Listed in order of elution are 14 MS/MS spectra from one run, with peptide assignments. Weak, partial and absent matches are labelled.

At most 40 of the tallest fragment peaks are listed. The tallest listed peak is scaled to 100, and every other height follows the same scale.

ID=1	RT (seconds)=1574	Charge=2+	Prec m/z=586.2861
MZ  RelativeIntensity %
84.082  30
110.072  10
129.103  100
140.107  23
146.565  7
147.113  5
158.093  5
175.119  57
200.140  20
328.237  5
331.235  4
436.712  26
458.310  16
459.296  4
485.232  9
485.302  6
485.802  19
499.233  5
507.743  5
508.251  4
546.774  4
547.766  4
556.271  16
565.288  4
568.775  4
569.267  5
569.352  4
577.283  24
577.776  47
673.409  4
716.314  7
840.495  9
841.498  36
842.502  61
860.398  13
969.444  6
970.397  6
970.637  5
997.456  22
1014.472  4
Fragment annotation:
y1 +R: 175.119
y6: 716.314
y7++ +R: 436.712
b7: 860.398
b8 +H: 997.456
b8++: 499.233
y1-NH3: 158.093
y5-H2O: 569.267
y8-H2O: 969.444
p-H2O++: 577.283
p-NH3++: 577.776
immonium H: 110.072
Shortlist:
  K[+56.0262]DRESMGHR (probable)
Modified residues: propionylation on K1 | Chemical formula: C46H78N18O16S | Intensity explained: 35% | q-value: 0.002

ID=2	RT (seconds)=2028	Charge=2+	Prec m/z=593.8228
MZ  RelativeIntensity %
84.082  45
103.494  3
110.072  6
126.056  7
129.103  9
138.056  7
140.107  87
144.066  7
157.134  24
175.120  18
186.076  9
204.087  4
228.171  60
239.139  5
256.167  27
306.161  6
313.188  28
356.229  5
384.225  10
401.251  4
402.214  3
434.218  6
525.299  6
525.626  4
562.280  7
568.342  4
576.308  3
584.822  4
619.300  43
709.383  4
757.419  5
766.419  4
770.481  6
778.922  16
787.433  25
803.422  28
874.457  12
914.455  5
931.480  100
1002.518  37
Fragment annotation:
y1 +R: 175.120
y2 +M: 306.161
y3 +Q: 434.218
y4 +Q: 562.280
y5 +G: 619.300
y6 +K[+56.0262]: 803.422
y6++: 402.214
y7 +A: 874.457
y8 +G: 931.480
y9 +A: 1002.518
b2 +K[+56.0262]A: 256.167
b3 +G: 313.188
b4 +A: 384.225
b5 +K[+56.0262]: 568.342
y8-NH3: 914.455
b2-NH3: 239.139
a1: 157.134
a2: 228.171
a4: 356.229
p-H2O++: 584.822
Shortlist:
  K[+56.0262]AGAK[+56.0262]GQQMR (favoured)
  [+56.0262]-KAGAK[+56.0262]GQQMR (outside chance)
The peaks do not settle the modification site.

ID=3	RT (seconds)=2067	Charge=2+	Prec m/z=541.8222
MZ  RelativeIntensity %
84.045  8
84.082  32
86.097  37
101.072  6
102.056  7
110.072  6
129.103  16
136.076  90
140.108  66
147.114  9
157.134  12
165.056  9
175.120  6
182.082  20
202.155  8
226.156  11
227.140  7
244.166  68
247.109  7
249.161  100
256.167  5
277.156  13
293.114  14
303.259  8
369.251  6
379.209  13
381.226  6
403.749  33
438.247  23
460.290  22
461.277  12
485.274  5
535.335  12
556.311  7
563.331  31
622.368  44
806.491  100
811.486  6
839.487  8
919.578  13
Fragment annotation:
y1 +K: 147.114
y2 +P: 244.166
y3 +H: 381.226
y4 +G: 438.247
y5 +K[+56.0262]: 622.368
y6 +K[+56.0262]: 806.491
y6++: 403.749
y7 +I: 919.578
y7++: 460.290
b2 +YI: 277.156
b3 +K[+56.0262]: 461.277
b6 +K[+56.0262]GH: 839.487
y1-H2O: 129.103
y2-H2O: 226.156
y2-NH3: 227.140
a2: 249.161
a6: 811.486
int(K[+56.0262]K[+56.0262]): 369.251
int(K[+56.0262]GH): 379.209
int(K[+56.0262]K[+56.0262]GH): 563.331
immonium K-NH3: 84.082
immonium L/I: 86.097
immonium H: 110.072
immonium Y: 136.076
Shortlist:
  YIK[+56.0262]K[+56.0262]GHPK (probable)
Modified residues: propionylation on K3 and propionylation on K4 | Chemical formula: C52H83N13O12 | Intensity explained: 78% | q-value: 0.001

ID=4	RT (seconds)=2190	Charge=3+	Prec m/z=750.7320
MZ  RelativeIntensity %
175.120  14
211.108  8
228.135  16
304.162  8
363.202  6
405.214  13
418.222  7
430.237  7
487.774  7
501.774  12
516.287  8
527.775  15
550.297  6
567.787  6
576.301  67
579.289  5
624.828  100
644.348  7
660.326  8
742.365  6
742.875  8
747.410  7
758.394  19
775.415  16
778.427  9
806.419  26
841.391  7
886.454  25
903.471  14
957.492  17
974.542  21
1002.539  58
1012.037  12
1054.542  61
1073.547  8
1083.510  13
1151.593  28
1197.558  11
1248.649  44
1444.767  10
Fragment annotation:
y1 +R: 175.120
y4 +NQV: 516.287
y5 +Q: 644.348
y6 +N: 758.394
y7 +Q: 886.454
y8 +A: 957.492
y9 +P: 1054.542
y9++: 527.775
y10 +P: 1151.593
y10++: 576.301
y11 +P: 1248.649
y11++: 624.828
y13 +PV: 1444.767
y17++: 1012.037
b2 +VQ: 228.135
b6: 806.419
b7 +P: 903.471
b8 +V: 1002.539
b8++: 501.774
b9++ +P: 550.297
y10-NH3++: 567.787
b2-NH3: 211.108
a6: 778.427
a8: 974.542
int(PPPA): 363.202
int(EK[+56.0262]QH): 579.289
Shortlist:
  VQEK[+56.0262]QHPVPPPAQNQNQVR (probable)
Modified residues: propionylation on K4 | Chemical formula: C97H156N32O30 | Intensity explained: 83% | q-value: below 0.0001

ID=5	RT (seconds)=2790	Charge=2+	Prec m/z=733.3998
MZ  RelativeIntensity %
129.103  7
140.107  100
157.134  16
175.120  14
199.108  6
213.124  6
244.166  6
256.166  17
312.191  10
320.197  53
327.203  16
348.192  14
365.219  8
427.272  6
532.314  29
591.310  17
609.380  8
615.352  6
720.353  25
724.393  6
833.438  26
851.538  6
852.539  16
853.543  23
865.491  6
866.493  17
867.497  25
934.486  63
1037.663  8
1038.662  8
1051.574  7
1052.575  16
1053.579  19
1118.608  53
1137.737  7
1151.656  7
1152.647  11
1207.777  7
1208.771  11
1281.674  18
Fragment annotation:
y1 +R: 175.120
y5: 591.310
y6 +E: 720.353
y7 +I: 833.438
y8 +T: 934.486
y9 +K[+56.0262]: 1118.608
y10 +Y: 1281.674
b2 +K[+56.0262]Y: 348.192
b3 +K[+56.0262]: 532.314
b4-H2O: 615.352
a1: 157.134
a2: 320.197
p-H2O++: 724.393
Shortlist:
  K[+56.0262]YK[+56.0262]TIESETVR (probable)
Modified residues: propionylation on K1 and propionylation on K3 | Chemical formula: C65H108N16O22 | Intensity explained: 47% | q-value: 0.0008

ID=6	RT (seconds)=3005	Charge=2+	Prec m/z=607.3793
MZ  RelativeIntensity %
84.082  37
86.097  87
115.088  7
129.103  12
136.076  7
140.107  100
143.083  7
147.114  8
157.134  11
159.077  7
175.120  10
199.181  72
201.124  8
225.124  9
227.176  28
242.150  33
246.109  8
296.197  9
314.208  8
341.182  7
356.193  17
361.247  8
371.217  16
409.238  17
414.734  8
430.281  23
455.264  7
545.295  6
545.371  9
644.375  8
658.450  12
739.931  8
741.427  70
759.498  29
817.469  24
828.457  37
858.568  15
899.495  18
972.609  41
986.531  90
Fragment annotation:
y1 +K: 147.114
y3 +TI: 361.247
y4 +K[+56.0262]: 545.371
y5 +L: 658.450
y6 +T: 759.498
y7 +V: 858.568
y8 +N: 972.609
b2 +GK[+56.0262]: 242.150
b3 +N: 356.193
b4 +V: 455.264
y1-H2O: 129.103
b2-NH3: 225.124
int(VTL-H2O): 296.197
int(VTL): 314.208
immonium K-NH3: 84.082
immonium L/I: 86.097
Shortlist:
  GK[+56.0262]NVTLK[+56.0262]TIK (probable)
Modified residues: propionylation on K2 and propionylation on K7 | Chemical formula: C55H100N14O16 | Intensity explained: 36% | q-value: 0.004

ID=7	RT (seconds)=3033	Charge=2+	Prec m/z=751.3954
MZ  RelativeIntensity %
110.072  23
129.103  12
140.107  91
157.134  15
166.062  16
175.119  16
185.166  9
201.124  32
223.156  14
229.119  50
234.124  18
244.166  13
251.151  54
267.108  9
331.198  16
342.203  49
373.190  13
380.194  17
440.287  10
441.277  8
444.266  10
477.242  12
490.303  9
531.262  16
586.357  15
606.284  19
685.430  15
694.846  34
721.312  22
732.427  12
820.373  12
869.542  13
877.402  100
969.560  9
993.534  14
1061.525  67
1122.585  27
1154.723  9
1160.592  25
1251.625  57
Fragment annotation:
y1 +R: 175.119
y5: 477.242
y6 +E: 606.284
y7 +D: 721.312
y8 +V: 820.373
y9 +G: 877.402
y10 +K[+56.0262]: 1061.525
y10++: 531.262
y11 +V: 1160.592
b2 +DI: 229.119
b3 +L: 342.203
a2: 201.124
int(VK[+56.0262]GV): 440.287
Shortlist:
  DILVK[+56.0262]GVDESGASR (probable)
Modified residues: propionylation on K5 | Chemical formula: C63H108N18O24 | Intensity explained: 44% | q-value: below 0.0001

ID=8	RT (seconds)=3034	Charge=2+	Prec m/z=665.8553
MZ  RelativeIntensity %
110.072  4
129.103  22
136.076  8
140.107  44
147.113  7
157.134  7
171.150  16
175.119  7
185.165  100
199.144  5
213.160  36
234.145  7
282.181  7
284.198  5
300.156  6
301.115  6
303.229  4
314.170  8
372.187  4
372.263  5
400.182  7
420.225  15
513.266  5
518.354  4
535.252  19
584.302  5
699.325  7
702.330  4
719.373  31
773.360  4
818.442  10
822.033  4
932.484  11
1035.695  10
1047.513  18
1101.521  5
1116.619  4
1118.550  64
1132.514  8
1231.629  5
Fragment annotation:
y1 +K: 147.113
y2 +S: 234.145
y3 +W: 420.225
y4 +D: 535.252
y5 +K[+56.0262]: 719.373
y6 +V: 818.442
y7 +N: 932.484
y8 +D: 1047.513
y9 +A: 1118.550
y10 +I: 1231.629
b2 +VI: 213.160
b3 +A: 284.198
b5 +DN: 513.266
y1-H2O: 129.103
y9-NH3: 1101.521
a2: 185.165
int(K[+56.0262]D): 300.156
int(ADN): 301.115
int(ADNV): 400.182
Shortlist:
  VIADNVK[+56.0262]DWSK (probable)
Modified residues: propionylation on K7 | Chemical formula: C60H95N15O19 | Intensity explained: 69% | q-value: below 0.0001

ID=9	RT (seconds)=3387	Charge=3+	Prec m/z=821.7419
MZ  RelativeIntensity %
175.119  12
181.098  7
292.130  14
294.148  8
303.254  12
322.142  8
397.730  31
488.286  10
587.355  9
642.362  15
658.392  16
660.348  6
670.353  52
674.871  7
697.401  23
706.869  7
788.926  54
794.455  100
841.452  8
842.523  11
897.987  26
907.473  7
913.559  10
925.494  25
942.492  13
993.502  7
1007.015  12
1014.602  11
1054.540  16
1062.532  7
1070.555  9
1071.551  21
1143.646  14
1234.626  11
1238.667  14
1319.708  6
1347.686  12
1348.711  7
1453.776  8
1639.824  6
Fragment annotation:
y1 +R: 175.119
y6: 697.401
y7 +P: 794.455
y7++: 397.730
y8 +M: 925.494
y9 +E: 1054.540
y10 +K[+56.0262]: 1238.667
y12 +SK: 1453.776
y14++ +DI: 841.452
y16++ +AM: 942.492
y17++ +E: 1007.015
b3 +SAY: 322.142
y11-H2O++: 674.871
y18-NH3++: 1062.532
a3: 294.148
int(YQ): 292.130
Shortlist:
  SAYQEAMDISKK[+56.0262]EMPPTNPIR via the M+1 peak (probable)
Modified residues: propionylation on K12 | Chemical formula: C106H172N28O35S2 | Intensity explained: 47% | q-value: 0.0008

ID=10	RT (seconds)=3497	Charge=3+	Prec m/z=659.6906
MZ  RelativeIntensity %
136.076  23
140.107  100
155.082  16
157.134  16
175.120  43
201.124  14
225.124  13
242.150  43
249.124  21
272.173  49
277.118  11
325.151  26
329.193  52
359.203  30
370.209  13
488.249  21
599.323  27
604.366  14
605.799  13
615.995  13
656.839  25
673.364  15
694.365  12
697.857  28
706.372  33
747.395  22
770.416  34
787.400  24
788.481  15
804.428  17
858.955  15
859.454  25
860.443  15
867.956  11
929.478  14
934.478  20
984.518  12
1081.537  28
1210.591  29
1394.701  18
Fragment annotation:
y1 +R: 175.120
y3 +PS: 359.203
y4 +E: 488.249
y6 +GK: 673.364
y7 +N: 787.400
y8 +F: 934.478
y9 +F: 1081.537
y10 +E: 1210.591
y10++: 605.799
y11 +K[+56.0262]: 1394.701
y11++: 697.857
y12++ +V: 747.395
y14++ +QL: 867.956
b2 +IQ: 242.150
b3 +Q: 370.209
y5-NH3: 599.323
y14-H2O++: 858.955
y14-NH3++: 859.454
b2-NH3: 225.124
int(EF-CO): 249.124
int(EF): 277.118
Shortlist:
  IQQLVK[+56.0262]EFFNGKEPSR via the M+1 peak (probable)
Modified residues: propionylation on K6 | Chemical formula: C90H142N24O26 | Intensity explained: 49% | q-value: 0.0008

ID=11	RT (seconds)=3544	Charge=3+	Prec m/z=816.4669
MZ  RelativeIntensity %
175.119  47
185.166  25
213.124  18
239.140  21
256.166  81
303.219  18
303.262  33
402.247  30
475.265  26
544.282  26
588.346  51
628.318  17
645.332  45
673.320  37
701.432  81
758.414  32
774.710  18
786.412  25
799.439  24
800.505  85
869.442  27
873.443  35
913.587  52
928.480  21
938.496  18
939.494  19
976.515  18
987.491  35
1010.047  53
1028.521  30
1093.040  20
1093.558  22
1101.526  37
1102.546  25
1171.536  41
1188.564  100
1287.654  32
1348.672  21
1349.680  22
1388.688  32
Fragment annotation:
y1 +R: 175.119
y5: 475.265
y6 +I: 588.346
y7 +I: 701.432
y8 +V: 800.505
y9 +L: 913.587
b9: 976.515
b13: 1349.680
a2: 185.166
Shortlist:
  IVSGKDYNVTANSK[+56.0262]LVIITAGAR via the M+1 peak (uncertain)

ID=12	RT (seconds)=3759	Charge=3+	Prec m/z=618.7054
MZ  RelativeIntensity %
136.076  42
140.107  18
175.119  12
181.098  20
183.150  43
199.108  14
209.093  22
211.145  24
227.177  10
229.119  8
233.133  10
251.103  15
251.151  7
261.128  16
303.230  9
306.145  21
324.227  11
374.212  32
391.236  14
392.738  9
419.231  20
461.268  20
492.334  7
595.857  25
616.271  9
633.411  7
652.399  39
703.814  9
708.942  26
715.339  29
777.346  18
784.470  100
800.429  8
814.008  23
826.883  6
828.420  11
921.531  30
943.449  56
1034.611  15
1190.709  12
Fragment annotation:
y1 +R: 175.119
y6: 784.470
y6++: 392.738
y7 +H: 921.531
y7++: 461.268
y8 +L: 1034.611
y10 +GV: 1190.709
y10++: 595.857
y11++ +L: 652.399
y12++ +L: 708.942
y14++ +PL: 814.008
b2-H2O: 209.093
b3-H2O: 306.145
b4-H2O: 419.231
a2: 199.108
int(PL-CO): 183.150
int(PL): 211.145
int(LL): 227.177
int(LH): 251.151
int(PLL): 324.227
Shortlist:
  EPPLLLGVLHPNTK[+56.0262]LR via the M+1 peak (probable)
Modified residues: propionylation on K14 | Chemical formula: C86H145N23O22 | Intensity explained: 59% | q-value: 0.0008

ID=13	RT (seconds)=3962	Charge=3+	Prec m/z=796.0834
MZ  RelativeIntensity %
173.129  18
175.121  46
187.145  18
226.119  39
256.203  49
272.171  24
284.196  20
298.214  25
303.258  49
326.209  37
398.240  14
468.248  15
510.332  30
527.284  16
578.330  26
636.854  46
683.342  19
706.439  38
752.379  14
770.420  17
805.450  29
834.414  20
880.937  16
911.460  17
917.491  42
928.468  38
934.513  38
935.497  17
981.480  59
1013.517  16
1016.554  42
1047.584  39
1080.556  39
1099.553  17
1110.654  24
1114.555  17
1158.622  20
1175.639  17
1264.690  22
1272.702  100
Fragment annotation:
y5: 578.330
y7 +NI: 805.450
y8 +E: 934.513
y9 +L: 1047.584
y10 +Q: 1175.639
y11 +P: 1272.702
y11++: 636.854
b2 +K[+56.0262]V: 284.196
b3 +N: 398.240
b4 +E: 527.284
b8: 928.468
b9 +W: 1114.555
y8-NH3: 917.491
y10-NH3: 1158.622
b6-H2O: 683.342
b8-NH3: 911.460
b17-H2O++: 981.480
a2: 256.203
int(PQ): 226.119
int(PQLE): 468.248
Shortlist:
  K[+56.0262]VNESSLNWPQLENIGNFIK (favoured)
  [+56.0262]-KVNESSLNWPQLENIGNFIK (outside chance)
The peaks do not settle the modification site.

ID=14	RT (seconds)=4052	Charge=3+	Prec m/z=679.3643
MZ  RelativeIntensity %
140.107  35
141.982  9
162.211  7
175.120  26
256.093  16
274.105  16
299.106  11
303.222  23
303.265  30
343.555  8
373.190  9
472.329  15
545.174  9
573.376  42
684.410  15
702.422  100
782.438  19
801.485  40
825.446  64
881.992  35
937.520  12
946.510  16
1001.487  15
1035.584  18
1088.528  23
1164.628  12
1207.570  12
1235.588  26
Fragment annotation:
y1 +R: 175.120
y3 +LK[+56.0262]: 472.329
y4 +T: 573.376
y5 +E: 702.422
y6 +V: 801.485
y8 +SF: 1035.584
y9 +E: 1164.628
y13++: 825.446
y14++ +L: 881.992
y15++ +E: 946.510
b3 +GSE: 274.105
b9: 1001.487
b10 +S: 1088.528
b11 +F: 1235.588
y5-H2O: 684.410
y15-H2O++: 937.520
b3-H2O: 256.093
Shortlist:
  GSELSERIESFVETLK[+56.0262]R (probable)
Modified residues: propionylation on K16 | Chemical formula: C88H146N24O31 | Intensity explained: 74% | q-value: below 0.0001

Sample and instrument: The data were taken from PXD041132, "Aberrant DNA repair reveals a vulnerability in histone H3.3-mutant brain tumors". The origin of the sample is Homo sapiens. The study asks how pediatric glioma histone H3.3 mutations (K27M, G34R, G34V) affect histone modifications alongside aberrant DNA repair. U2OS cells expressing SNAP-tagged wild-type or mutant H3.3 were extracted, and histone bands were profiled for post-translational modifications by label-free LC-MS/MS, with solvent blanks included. Sample details: strain: U2OS; material: cells (histone gel bands from total extract). Proteins were subjected to digestion with trypsin. Acquisition details: instrument Q Exactive HF, fragmentation HCD.